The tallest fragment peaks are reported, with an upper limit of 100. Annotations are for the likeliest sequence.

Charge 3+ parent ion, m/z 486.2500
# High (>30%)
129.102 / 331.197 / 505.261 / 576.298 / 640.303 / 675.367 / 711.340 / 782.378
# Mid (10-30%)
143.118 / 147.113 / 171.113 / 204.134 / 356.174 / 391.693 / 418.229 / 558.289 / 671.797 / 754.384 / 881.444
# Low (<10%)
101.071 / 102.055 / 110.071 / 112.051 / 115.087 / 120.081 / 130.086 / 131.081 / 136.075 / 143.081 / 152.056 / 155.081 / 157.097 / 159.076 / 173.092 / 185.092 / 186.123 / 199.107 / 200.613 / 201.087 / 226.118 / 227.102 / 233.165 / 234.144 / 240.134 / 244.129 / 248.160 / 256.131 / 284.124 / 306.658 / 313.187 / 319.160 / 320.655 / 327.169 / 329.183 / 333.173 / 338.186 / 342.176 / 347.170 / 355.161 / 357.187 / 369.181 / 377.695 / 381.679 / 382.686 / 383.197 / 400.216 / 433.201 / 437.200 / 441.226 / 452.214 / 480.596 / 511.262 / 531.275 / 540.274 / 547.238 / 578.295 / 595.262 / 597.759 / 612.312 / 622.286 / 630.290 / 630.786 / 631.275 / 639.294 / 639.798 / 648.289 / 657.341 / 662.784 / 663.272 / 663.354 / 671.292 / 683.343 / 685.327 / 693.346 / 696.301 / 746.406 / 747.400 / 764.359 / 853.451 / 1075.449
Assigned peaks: 147.113 [y1], 234.144 [y2], 331.197 [y3], 418.229 [y4], 505.261 [y5], 576.298 [y6], 675.367 [y7], 338.186 [y7^2], 746.406 [y8], 693.346 [y14^2], 201.087 [b2], 357.187 [b3], 511.262 [b5], 256.131 [b5^2], 640.303 [b6], 320.655 [b6^2], 711.340 [b7], 356.174 [b7^2], 782.378 [b8], 391.693 [b8^2], 881.444 [b9], 441.226 [b9^2], 129.102 [y1-H2O], 130.086 [y1-NH3], 313.187 [y3-H2O], 157.097 [y3-H2O^2], 400.216 [y4-H2O], 200.613 [y4-H2O^2], 244.129 [y5-H2O^2], 558.289 [y6-H2O], 329.183 [y7-H2O^2], 347.170 [b7-H2O^2], 382.686 [b8-H2O^2], 173.092 [a2], 612.312 [a6], 683.343 [a7], 754.384 [a8], 853.451 [a9], 115.087 [internal AA-CO], 131.081 [internal AS-CO], 143.081 [internal AA], 143.118 [internal AV-CO], 155.081 [internal PG], 159.076 [internal AS], 171.113 [internal AV], 185.092 [internal SP], 284.124 [internal PGE], 355.161 [internal PGEA], 102.055 [E immonium]
Candidates, best first:
- AERPGEAAVASSPSK (0.99)
Mods: none | Formula: C60H101N19O23 | Calculated monoisotopic mass: 1455.7318 Da | Precursor error: -2.5 ppm | Share of listed intensity explained: 78% | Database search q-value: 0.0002 | Protein match: Myristoylated alanine-rich C-kinase substrate (MARCKS, P29966) | Protein positions: 16-30 | Neutral mass: 1455.728 Da | Cleavage: one end was not made by the enzyme

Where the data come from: The biological source of the sample is Homo sapiens. The sample: material: brain; extract: sarkosyl-insoluble fraction; method: label-free LC-MS/MS, Q Exactive Plus. Digested with trypsin. Peptide fragmentation: HCD.